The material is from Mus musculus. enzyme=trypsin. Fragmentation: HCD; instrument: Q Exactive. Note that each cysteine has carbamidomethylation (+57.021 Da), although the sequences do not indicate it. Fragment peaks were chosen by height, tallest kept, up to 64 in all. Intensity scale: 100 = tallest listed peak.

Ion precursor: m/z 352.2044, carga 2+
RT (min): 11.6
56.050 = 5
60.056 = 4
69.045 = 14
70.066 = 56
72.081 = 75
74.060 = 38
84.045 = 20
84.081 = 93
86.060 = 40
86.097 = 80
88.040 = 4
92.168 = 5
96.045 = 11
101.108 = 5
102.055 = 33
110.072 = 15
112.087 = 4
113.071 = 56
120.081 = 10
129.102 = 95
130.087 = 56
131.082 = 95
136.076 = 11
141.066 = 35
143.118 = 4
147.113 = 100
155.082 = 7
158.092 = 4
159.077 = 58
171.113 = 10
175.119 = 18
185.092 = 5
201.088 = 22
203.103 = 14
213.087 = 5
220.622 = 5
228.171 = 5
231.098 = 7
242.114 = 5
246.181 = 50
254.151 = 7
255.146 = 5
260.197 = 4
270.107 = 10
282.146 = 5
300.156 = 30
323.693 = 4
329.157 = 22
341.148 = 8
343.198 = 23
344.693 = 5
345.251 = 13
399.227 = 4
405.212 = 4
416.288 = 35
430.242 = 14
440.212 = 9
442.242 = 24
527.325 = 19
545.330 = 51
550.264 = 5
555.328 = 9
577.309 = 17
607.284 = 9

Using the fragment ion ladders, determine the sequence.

The uncharged mass of the precursor at m/z 352.2044 (2+) is 702.394 Da.

Start at 19.018 (water plus a proton) and follow the y series from the C-terminus:
y1 147.113: +128.095 = K
y2 246.181: +99.068 = V
y3 345.251: +99.070 = V
y4 416.288: +71.037 = A
y5 545.330: +129.042 = E
Beyond the last y ion, up to the whole peptide (MH+): 158.07 = a gap that may be A + S, or G + T (this step gives no order)

That gives (158.07 Da)EAVVK; these steps do not settle the rest.

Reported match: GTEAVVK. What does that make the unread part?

- GT: calculated 158.069, observed 158.07
Peptide mass: 702.391 Da (calculated).

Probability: 0.99
Matched peaks: y(1) = 147.113, y(2) = 246.181, y(3) = 345.251, y(4) = 416.288, y(5) = 545.330, y(6)^2 = 323.693, b(2) = 159.077, y(1)-18 = 129.102, y(1)-17 = 130.087, y(2)-18 = 228.171, y(5)-18 = 527.325, b(2)-18 = 141.066, b(3)-18 = 270.107, b(4)-18 = 341.148, b(5)-18 = 440.212, a(2) = 131.082, precursor-18^2 = 343.198, int AV-28 = 143.118, int AV = 171.113, int EA = 201.088, int TE-28 = 203.103, int TE-18 = 213.087, int TE = 231.098, int EAV-18 = 282.146, int EAV = 300.156, int EAVV = 399.227, immonium V = 72.081, immonium T = 74.060, immonium E-18 = 84.045, immonium K-17 = 84.081, immonium K = 101.108, immonium E = 102.055